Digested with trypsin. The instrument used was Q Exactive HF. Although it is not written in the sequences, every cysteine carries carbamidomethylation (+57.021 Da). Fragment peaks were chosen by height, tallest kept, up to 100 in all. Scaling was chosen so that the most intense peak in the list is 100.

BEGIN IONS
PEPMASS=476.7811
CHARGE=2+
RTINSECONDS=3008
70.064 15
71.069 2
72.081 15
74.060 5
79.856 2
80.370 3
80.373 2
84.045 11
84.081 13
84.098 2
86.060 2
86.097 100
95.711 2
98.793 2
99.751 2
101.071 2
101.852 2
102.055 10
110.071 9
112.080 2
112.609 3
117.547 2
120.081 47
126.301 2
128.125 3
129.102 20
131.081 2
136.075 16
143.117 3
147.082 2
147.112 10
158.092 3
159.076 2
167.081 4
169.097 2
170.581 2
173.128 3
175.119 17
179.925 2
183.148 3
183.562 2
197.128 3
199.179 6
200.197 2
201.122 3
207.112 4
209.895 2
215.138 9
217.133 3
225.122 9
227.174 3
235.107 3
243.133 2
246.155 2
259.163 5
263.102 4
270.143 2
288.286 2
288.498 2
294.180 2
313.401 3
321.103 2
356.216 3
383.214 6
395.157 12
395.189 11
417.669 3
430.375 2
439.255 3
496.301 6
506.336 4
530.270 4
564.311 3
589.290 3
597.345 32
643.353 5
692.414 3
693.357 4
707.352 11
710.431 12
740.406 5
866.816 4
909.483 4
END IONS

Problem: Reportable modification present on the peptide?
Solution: Yes, it bears acetylation on the N-terminus.

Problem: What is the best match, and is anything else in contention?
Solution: {"(ac)-SILTIHAR": 0.99}

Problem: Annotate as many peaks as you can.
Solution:
175.119 → y(1) +R
246.155 → y(2) +A
383.214 → y(3) +H
496.301 → y(4) +I
597.345 → y(5) +T
710.431 → y(6) +L
243.133 → b(2) +(ac)-SI
356.216 → b(3) +L
158.092 → y(1)-NH3
692.414 → y(6)-H2O
225.122 → b(2)-H2O
439.255 → b(4)-H2O
102.055 → a(1)
215.138 → a(2)
199.179 → IL-CO internal
227.174 → IL internal
74.060 → Imm-T
86.097 → Imm-L/I
110.071 → Imm-H

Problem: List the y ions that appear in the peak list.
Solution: y1, y2, y3, y4, y5 and y6.

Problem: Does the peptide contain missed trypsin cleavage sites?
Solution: Missed cleavages: none.

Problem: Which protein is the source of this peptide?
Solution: Enolase (ENO, Q27877), residues 2 to 9 (other genes whose proteins hold it: 1).

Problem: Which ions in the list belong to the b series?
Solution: b2 and b3.